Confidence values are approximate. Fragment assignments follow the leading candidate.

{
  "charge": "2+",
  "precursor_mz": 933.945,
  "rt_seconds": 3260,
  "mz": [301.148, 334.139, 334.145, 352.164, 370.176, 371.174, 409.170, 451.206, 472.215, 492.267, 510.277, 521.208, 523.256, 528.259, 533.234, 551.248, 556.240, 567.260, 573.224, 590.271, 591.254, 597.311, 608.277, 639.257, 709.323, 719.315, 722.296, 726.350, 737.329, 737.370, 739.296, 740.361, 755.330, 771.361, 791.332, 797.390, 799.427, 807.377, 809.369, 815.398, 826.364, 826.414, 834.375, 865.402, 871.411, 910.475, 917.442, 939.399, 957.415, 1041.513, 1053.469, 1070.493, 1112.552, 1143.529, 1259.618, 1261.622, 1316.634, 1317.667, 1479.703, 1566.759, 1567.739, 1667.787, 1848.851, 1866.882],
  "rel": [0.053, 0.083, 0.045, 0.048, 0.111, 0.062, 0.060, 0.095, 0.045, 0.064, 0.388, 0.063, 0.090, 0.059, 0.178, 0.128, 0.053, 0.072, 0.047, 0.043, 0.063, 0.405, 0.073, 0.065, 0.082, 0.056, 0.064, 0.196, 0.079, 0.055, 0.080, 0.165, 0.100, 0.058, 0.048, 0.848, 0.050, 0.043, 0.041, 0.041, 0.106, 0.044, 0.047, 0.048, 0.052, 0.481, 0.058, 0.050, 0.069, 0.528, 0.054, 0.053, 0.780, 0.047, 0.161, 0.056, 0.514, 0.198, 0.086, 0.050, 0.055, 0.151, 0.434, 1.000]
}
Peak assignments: {"301.148": "b3", "370.176": "b4-H2O", "409.170": "TSYG internal", "492.267": "y4-H2O", "510.277": "y4", "533.234": "b5-H2O", "551.248": "b5", "597.311": "y5", "608.277": "b6", "709.323": "y6-NH3", "726.350": "y6", "737.329": "b7-H2O", "740.361": "y13²⁺", "755.330": "b7", "797.390": "y7", "826.364": "b8", "910.475": "y8", "939.399": "b9-H2O", "957.415": "b9", "1041.513": "y9", "1053.469": "b10-NH3", "1070.493": "b10", "1112.552": "y10", "1259.618": "y11", "1316.634": "y12", "1479.703": "y13", "1566.759": "y14", "1667.787": "y15", "1866.882": "prec"}
Shortlist:
1. AQTSYGFAMLAESPHTR, probability 99%
Chemical formula: C81H123N23O26S; Monoisotopic mass: 1865.8730 Da; Share of listed intensity explained: 74%; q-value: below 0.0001; Protein: C2 calcium-dependent domain-containing protein 4C (C2CD4C, Q8TF44); Residues: 144-160; Taxon: Homo sapiens; Precursor neutral mass: 1865.875 Da; Order taken from the database: A1-Q2, P14-R17

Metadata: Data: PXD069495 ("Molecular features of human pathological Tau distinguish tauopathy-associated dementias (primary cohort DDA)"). The sample was prepared from Homo sapiens. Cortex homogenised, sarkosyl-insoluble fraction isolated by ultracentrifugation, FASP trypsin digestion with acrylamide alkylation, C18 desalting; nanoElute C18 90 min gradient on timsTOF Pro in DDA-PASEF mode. Sample conditions: material: cerebral cortex; clinical group: chronic traumatic encephalopathy; extract: sarkosyl-insoluble fraction. The enzyme used for digestion was trypsin. The data come from timsTOF Pro.